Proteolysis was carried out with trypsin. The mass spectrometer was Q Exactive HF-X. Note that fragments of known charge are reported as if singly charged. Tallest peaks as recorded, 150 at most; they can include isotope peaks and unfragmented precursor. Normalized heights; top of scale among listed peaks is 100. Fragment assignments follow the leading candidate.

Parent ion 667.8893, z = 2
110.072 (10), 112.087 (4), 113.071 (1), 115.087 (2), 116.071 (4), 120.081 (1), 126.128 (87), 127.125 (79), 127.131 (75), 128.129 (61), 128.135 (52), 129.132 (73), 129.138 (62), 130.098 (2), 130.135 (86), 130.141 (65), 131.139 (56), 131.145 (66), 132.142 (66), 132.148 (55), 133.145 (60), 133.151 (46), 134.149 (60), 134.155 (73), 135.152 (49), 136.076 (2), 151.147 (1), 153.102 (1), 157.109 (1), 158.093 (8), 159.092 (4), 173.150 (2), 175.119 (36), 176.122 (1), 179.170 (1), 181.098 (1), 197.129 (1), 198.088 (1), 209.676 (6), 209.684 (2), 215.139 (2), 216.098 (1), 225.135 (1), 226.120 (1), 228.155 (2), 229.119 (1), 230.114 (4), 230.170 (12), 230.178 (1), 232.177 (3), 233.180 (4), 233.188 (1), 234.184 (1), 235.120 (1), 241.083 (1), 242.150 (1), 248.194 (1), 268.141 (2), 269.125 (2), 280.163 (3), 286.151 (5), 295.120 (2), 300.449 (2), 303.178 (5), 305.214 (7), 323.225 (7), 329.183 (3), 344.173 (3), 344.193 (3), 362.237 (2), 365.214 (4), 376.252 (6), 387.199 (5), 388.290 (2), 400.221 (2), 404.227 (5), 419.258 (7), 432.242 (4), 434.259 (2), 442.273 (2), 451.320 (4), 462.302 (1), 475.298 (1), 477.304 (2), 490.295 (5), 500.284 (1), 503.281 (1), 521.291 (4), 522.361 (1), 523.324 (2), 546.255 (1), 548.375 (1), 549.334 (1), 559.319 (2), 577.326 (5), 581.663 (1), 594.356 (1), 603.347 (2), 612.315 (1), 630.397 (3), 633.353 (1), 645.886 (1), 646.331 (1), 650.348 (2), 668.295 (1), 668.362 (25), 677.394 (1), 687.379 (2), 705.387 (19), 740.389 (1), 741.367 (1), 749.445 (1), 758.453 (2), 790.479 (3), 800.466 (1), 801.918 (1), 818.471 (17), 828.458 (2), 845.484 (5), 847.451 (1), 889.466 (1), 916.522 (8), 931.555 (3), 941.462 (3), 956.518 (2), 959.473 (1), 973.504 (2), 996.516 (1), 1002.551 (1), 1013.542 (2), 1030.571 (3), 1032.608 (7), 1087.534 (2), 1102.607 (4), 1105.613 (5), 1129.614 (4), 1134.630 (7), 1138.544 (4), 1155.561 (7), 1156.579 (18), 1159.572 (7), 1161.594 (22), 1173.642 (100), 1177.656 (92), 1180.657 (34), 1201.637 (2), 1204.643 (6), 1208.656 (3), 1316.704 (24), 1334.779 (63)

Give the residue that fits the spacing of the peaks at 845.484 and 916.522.
The interval measures 71.038 and matches alanine (A), residue mass 71.037.

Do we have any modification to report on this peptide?
Yes, modified as follows: a TMTpro tag on the N-terminus.

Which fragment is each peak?
112.087,R-NH3 immonium
126.128,reporter
127.125,reporter
127.131,reporter
128.129,reporter
128.135,reporter
129.132,reporter
129.138,reporter
130.135,reporter
130.141,reporter
131.139,reporter
131.145,reporter
132.142,reporter
132.148,reporter
133.145,reporter
133.151,reporter
134.149,reporter
134.155,reporter
135.152,reporter
157.109,y1-H2O
158.093,y1-NH3
175.119,y1
176.122,y1 13C
286.151,y2-NH3
303.178,y2
305.214,tag ion
329.183,int SQL
387.199,y3-NH3
400.221,int ASQL
404.227,y3
419.258,b1
462.302,a2
490.295,b2
500.284,y4-NH3
549.334,a3
559.319,b3-H2O
577.326,b3
630.397,y5
677.394,a4
687.379,b4-H2O
705.387,b4
758.453,y6
790.479,a5
800.466,b5-H2O
818.471,b5
828.458,y7-NH3
845.484,y7
916.522,y8
931.555,b6
1032.608,b7
1334.779,precursor

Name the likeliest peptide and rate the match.
[TMTpro]-NASQLITQR (99%)

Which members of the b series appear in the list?
b1, b2, b3, b4, b5, b6 and b7.

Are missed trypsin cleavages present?
No missed sites.

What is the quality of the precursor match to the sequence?
The expected m/z is 667.8892, making the error +0.1 ppm.

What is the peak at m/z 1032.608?
m/z 1032.608 is due to b7, that is, the first 7 residues (NASQLIT), charge 1+.